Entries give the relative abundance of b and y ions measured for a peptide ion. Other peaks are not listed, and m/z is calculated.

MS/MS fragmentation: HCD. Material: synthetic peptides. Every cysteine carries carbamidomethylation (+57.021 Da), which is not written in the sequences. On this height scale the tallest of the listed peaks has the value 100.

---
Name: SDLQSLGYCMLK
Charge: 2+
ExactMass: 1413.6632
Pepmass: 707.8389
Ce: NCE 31
mz_array: [147.113,203.066,260.197,316.150,391.237,444.209,486.238,531.241,550.267,551.268,606.809,644.325,664.323,701.346,714.331,771.353,884.437,971.469,1099.527,1212.612,1268.565]
intensity_array: [100,30,22,65,28,12,13,7,10,23,6,9,8,14,28,67,47,47,12,7,3]
ion: ["y1","b2","y2","b3","y3","b4","y8++","b5","y9++","y4","y10++","b6","y11++","b7","y5","y6","y7","y8","y9","y10","b11"]

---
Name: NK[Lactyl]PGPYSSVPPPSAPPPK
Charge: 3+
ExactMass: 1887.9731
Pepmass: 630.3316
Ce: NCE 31
mz_array: [147.113,171.113,235.124,244.166,283.650,315.166,341.218,347.200,365.182,395.727,408.698,412.219,438.271,444.253,566.293,596.340,647.327,662.351,693.393,726.362,729.357,790.446,816.389,823.415,887.499,903.421,1002.489,1073.599,1451.717]
intensity_array: [100,5,1,9,4,22,14,16,13,22,1,4,25,74,17,3,2,3,18,1,25,21,1,4,58,28,15,36,1]
ion: ["y1","y3++","b4++","y2","b5++","b2","y3","y7++","b6++","y8++","b7++","b3","y4","y9++","b5","y6","b12++","y13++","y7","b14++","b6","y8","b7","b16++","y9","b8","b9","y11","b14"]

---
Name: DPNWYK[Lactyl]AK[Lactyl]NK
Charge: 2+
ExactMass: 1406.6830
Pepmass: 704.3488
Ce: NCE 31
mz_array: [147.113,213.087,261.156,327.130,448.248,461.272,513.209,532.309,541.287,574.275,598.309,646.835,732.425,876.389,895.488,947.426,1081.568,1147.542,1195.611,1261.585]
intensity_array: [43,45,39,60,7,35,17,64,17,11,1,26,84,2,100,5,47,4,21,3]
ion: ["y1","b2","y2","b3","y6++","y3","b4","y4","y7++","b8++","y8++","y9++","y5","b6","y6","b7","y7","b8","y8","b9"]

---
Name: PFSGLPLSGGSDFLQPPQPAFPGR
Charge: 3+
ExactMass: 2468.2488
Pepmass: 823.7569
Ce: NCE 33
mz_array: [175.119,245.128,329.193,332.160,389.182,435.235,483.761,502.266,644.352,799.435,869.463,966.516,1094.574,1115.537,1262.605,1503.748]
intensity_array: [34,5,24,11,13,8,78,13,45,8,39,100,9,15,11,6]
ion: ["y1","b2","y3","b3","b4","y8++","y9++","b5","y6","b8","y8","y9","y10","b12","b13","b15"]

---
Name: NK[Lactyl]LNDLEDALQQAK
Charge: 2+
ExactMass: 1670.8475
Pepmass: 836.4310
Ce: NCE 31
mz_array: [147.113,218.150,315.166,346.208,428.250,450.227,474.267,542.293,587.351,599.801,657.320,658.388,773.415,902.458,1014.474,1015.542,1085.511,1130.569,1198.595,1244.612,1357.696]
intensity_array: [18,8,100,7,34,1,13,5,7,1,7,10,14,18,1,13,1,6,1,29,30]
ion: ["y1","y2","b2","y3","b3","b7++","y4","b4","y5","b10++","b5","y6","y7","y8","b8","y9","b9","y10","b10","y11","y12"]